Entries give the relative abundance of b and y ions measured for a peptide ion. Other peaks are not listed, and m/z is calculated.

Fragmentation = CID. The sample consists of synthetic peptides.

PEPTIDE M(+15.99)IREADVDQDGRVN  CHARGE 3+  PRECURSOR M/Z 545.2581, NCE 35
* 232.129|9 y(2)
* 261.127|3 b(2)
* 344.672|23 y(6)(2+)
* 366.671|8 b(6)(2+)
* 388.230|8 y(3)
* 402.186|41 y(7)(2+)
* 416.205|24 b(7)(2+)
* 417.228|5 b(3)
* 445.252|50 y(4)
* 451.720|8 y(8)(2+)
* 473.719|78 b(8)(2+)
* 509.233|9 y(9)(2+)
* 537.748|8 b(9)(2+)
* 560.279|60 y(5)
* 595.261|44 b(10)(2+)
* 609.273|2 y(11)(2+)
* 617.308|9 b(5)
* 623.772|7 b(11)(2+)
* 687.324|11 y(12)(2+)
* 688.337|26 y(6)
* 701.823|59 b(12)(2+)
* 732.334|27 b(6)
* 743.866|38 y(13)(2+)
* 751.357|100 b(13)(2+)
* 803.364|14 y(7)
* 831.403|35 b(7)
* 902.433|1 y(8)
* 946.430|14 b(8)

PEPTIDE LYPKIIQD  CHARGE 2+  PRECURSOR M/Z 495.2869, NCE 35
* 262.103|1 y(2)
* 277.155|37 b(2)
* 357.213|28 y(6)(2+)
* 428.768|7 b(7)(2+)
* 438.745|5 y(7)(2+)
* 713.419|100 y(6)
* 728.471|3 b(6)
* 856.529|2 b(7)

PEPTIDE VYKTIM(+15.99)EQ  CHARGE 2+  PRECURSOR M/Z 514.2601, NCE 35
* 263.139|27 b(2)
* 276.119|6 y(2)
* 303.186|4 b(5)(2+)
* 376.704|4 b(6)(2+)
* 383.194|6 y(6)(2+)
* 391.234|24 b(3)
* 423.154|99 y(3)
* 441.225|7 b(7)(2+)
* 464.726|4 y(7)(2+)
* 492.282|19 b(4)
* 536.238|4 y(4)
* 605.366|15 b(5)
* 637.286|66 y(5)
* 752.401|19 b(6)
* 765.381|100 y(6)
* 881.444|20 b(7)
* 928.444|12 y(7)

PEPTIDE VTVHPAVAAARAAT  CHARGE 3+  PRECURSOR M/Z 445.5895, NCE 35
* 191.103|1 y(2)
* 201.123|13 b(2)
* 245.143|1 y(5)(2+)
* 280.661|22 y(6)(2+)
* 303.174|16 b(6)(2+)
* 316.180|28 y(7)(2+)
* 352.708|23 b(7)(2+)
* 365.714|6 y(8)(2+)
* 388.227|71 b(8)(2+)
* 401.233|5 y(9)(2+)
* 418.241|14 y(4)
* 423.745|64 b(9)(2+)
* 437.251|8 b(4)
* 459.264|5 b(10)(2+)
* 489.278|55 y(5)
* 518.288|3 y(11)(2+)
* 537.314|15 b(11)(2+)
* 560.315|57 y(6)
* 567.823|51 y(12)(2+)
* 572.833|22 b(12)(2+)
* 605.341|12 b(6)
* 608.352|100 b(13)(2+)
* 618.346|24 y(13)(2+)
* 631.352|21 y(7)
* 704.409|40 b(7)
* 730.421|6 y(8)
* 775.446|23 b(8)
* 846.483|2 b(9)
* 898.510|5 y(10)

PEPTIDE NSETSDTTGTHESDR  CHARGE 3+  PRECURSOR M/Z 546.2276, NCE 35
* 175.119|3 y(1)
* 202.082|12 b(2)
* 331.125|9 b(3)
* 372.667|1 y(6)(2+)
* 401.178|4 y(7)(2+)
* 432.173|7 b(4)
* 451.702|4 y(8)(2+)
* 502.226|28 y(9)(2+)
* 519.205|6 b(5)
* 559.739|11 y(10)(2+)
* 603.255|47 y(11)(2+)
* 630.752|1 b(12)(2+)
* 634.231|3 b(6)
* 643.279|2 y(5)
* 653.779|100 y(12)(2+)
* 718.300|74 y(13)(2+)
* 731.782|3 b(14)(2+)
* 735.279|1 b(7)
* 744.327|3 y(6)
* 761.816|7 y(14)(2+)

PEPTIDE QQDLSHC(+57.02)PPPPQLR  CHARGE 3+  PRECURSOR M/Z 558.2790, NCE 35
* 257.124|1 b(2)
* 305.687|7 y(5)(2+)
* 354.214|20 y(6)(2+)
* 355.167|12 b(6)(2+)
* 402.740|100 y(7)(2+)
* 416.262|1 y(3)
* 435.182|8 b(7)(2+)
* 482.755|28 y(8)(2+)
* 483.709|4 b(8)(2+)
* 485.235|1 b(4)
* 513.314|28 y(4)
* 532.235|5 b(9)(2+)
* 551.285|6 y(9)(2+)
* 572.267|6 b(5)
* 594.801|29 y(10)(2+)
* 610.367|45 y(5)
* 651.343|10 y(11)(2+)
* 693.317|2 b(12)(2+)
* 707.420|29 y(6)
* 708.856|25 y(12)(2+)
* 709.326|16 b(6)
* 804.473|65 y(7)
* 869.357|9 b(7)
* 964.503|2 y(8)

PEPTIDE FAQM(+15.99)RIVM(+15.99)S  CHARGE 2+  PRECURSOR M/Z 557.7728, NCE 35
* 219.113|2 b(2)
* 253.085|24 y(2)
* 347.171|4 b(3)
* 352.154|13 y(3)
* 382.200|1 b(6)(2+)
* 431.734|9 b(7)(2+)
* 448.720|26 y(7)(2+)
* 465.238|4 y(4)
* 484.239|4 y(8)(2+)
* 494.207|5 b(4)
* 505.252|100 b(8)(2+)
* 621.339|4 y(5)
* 650.308|4 b(5)
* 763.392|29 b(6)
* 768.374|8 y(6)
* 862.460|62 b(7)
* 896.433|5 y(7)
* 967.470|1 y(8)

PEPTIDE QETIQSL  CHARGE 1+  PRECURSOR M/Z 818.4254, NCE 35
* 258.108|8 b(2)
* 347.193|30 y(3)
* 359.156|11 b(3)
* 460.277|8 y(4)
* 472.240|47 b(4)
* 561.324|27 y(5)
* 600.299|78 b(5)
* 687.331|100 b(6)
* 690.367|3 y(6)

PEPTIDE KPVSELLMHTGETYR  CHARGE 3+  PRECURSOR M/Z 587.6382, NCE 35
* 206.631|5 b(4)(2+)
* 226.155|2 b(2)
* 325.223|1 b(3)
* 327.695|1 b(6)(2+)
* 338.182|1 y(2)
* 412.255|1 b(4)
* 432.204|10 y(7)(2+)
* 439.230|4 y(3)
* 449.757|6 b(8)(2+)
* 497.724|8 y(8)(2+)
* 518.286|11 b(9)(2+)
* 541.298|4 b(5)
* 554.266|2 y(9)(2+)
* 568.273|3 y(4)
* 568.810|26 b(10)(2+)
* 597.321|1 b(11)(2+)
* 610.808|4 y(10)(2+)
* 625.294|18 y(5)
* 654.382|3 b(6)
* 661.842|3 b(12)(2+)
* 675.330|2 y(11)(2+)
* 712.366|2 b(13)(2+)
* 718.846|21 y(12)(2+)
* 726.342|29 y(6)
* 767.466|8 b(7)
* 768.380|23 y(13)(2+)
* 793.898|3 b(14)(2+)
* 816.906|100 y(14)(2+)
* 863.401|10 y(7)
* 898.507|12 b(8)
* 994.441|3 y(8)
* 1107.525|3 y(9)

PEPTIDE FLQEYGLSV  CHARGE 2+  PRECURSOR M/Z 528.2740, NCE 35
* 205.118|43 y(2)
* 261.160|14 b(2)
* 375.224|43 y(4)
* 389.218|29 b(3)
* 518.261|100 b(4)
* 538.287|57 y(5)
* 667.330|29 y(6)
* 681.324|71 b(5)
* 795.388|29 y(7)
* 851.430|57 b(7)
* 938.462|43 b(8)

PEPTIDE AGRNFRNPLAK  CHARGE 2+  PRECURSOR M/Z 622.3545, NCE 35
* 408.715|3 b(7)(2+)
* 428.287|3 y(4)
* 513.783|4 b(9)(2+)
* 542.330|2 y(5)
* 549.302|8 b(10)(2+)
* 558.325|100 y(9)(2+)
* 586.836|2 y(10)(2+)
* 702.379|2 b(6)
* 816.422|2 b(7)
* 959.542|2 y(8)
* 1097.596|2 b(10)

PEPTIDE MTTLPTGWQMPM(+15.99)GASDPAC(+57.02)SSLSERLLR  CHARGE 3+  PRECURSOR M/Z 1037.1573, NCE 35
* 694.869|52 y(12)(2+)
* 795.899|8 y(14)(2+)
* 859.928|8 y(16)(2+)
* 888.428|100 b(8)
* 933.446|8 y(17)(2+)
* 981.972|32 y(18)(2+)
* 1016.487|20 b(9)
* 1047.492|8 y(19)(2+)
* 1111.522|24 y(20)(2+)
* 1147.527|4 b(10)
* 1204.561|12 y(21)(2+)
* 1233.072|4 y(22)(2+)
* 1283.596|8 y(23)(2+)
* 1388.731|20 y(12)
* 1439.188|12 y(26)(2+)

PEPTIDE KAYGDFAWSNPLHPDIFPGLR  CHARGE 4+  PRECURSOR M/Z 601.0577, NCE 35
* 221.642|1 y(4)(2+)
* 288.203|2 y(2)
* 295.176|1 y(5)(2+)
* 341.663|1 b(6)(2+)
* 363.203|4 b(3)
* 377.182|13 b(7)(2+)
* 421.240|4 y(11)(3+)
* 442.277|6 y(4)
* 457.758|6 y(8)(2+)
* 459.254|5 y(12)(3+)
* 470.222|22 b(8)(2+)
* 488.265|12 y(13)(3+)
* 513.738|15 b(9)(2+)
* 526.288|5 y(9)(2+)
* 528.925|2 b(14)(3+)
* 535.251|5 b(5)
* 550.291|69 y(14)(3+)
* 567.267|43 b(15)(3+)
* 570.759|14 b(10)(2+)
* 573.970|7 y(15)(3+)
* 582.830|11 y(10)(2+)
* 589.346|8 y(5)
* 619.285|2 b(11)(2+)
* 622.993|2 y(16)(3+)
* 631.356|58 y(11)(2+)
* 653.984|2 b(17)(3+)
* 661.336|2 y(17)(3+)
* 675.828|2 b(12)(2+)
* 680.343|2 y(18)(3+)
* 682.320|18 b(6)
* 686.335|1 b(18)(3+)
* 688.378|50 y(12)(2+)
* 702.430|2 y(6)
* 705.343|3 b(19)(3+)
* 731.894|100 y(13)(2+)
* 734.697|4 y(19)(3+)
* 744.357|3 b(13)(2+)
* 753.357|54 b(7)
* 758.376|6 y(20)(3+)
* 817.457|8 y(7)
* 824.933|58 y(14)(2+)
* 850.397|1 b(15)(2+)
* 860.452|3 y(15)(2+)
* 906.939|5 b(16)(2+)
* 914.509|2 y(8)
* 939.436|6 b(8)
* 980.473|2 b(17)(2+)